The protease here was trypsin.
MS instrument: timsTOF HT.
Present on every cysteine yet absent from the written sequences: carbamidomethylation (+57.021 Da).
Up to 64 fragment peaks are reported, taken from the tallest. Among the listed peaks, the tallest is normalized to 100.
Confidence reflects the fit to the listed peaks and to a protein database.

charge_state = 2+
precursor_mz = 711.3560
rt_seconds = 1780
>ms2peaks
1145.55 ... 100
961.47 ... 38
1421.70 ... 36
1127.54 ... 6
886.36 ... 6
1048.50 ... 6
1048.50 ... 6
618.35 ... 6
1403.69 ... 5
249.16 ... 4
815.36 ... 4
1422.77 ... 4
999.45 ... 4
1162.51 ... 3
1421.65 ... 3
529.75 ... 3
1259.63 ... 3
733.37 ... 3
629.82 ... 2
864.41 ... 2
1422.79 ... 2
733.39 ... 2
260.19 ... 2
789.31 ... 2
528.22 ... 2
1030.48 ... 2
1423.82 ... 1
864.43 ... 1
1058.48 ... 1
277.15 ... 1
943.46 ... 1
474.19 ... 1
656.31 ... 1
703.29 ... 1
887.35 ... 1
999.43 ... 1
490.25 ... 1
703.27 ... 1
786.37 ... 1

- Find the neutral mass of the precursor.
  It is 1420.697 Da, since (m/z − 1.00728) × 2 gives that value.

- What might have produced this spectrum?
  YLPSPMDKDDIK
Match probability: 99%

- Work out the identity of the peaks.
  y(2) 260.19, y(4) 490.25, y(5) 618.35, y(6) 733.37, y(7) 864.41, y(8) 961.47, y(9) 1048.50, y(10) 1145.55, y(11)++ 629.82, b(2) 277.15, b(10) 1162.51, y(8)-H2O 943.46, y(9)-H2O 1030.48, y(10)-H2O 1127.54, a(2) 249.16, precursor 1421.70, internal DKDD 474.19, internal PSPMD 528.22, internal PSPMDK 656.31

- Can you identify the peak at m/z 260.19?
  m/z 260.19 is due to y(2), that is, the last 2 residues (IK), charge 1+.

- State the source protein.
  Elongation factor G (fusA, A0A3M7LG00), residues 290 to 301.

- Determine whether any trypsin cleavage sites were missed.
  Missed cleavage count: 1; located after K8.

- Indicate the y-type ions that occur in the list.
  y2, y4, y5, y6, y7, y8, y9, y10 and y11.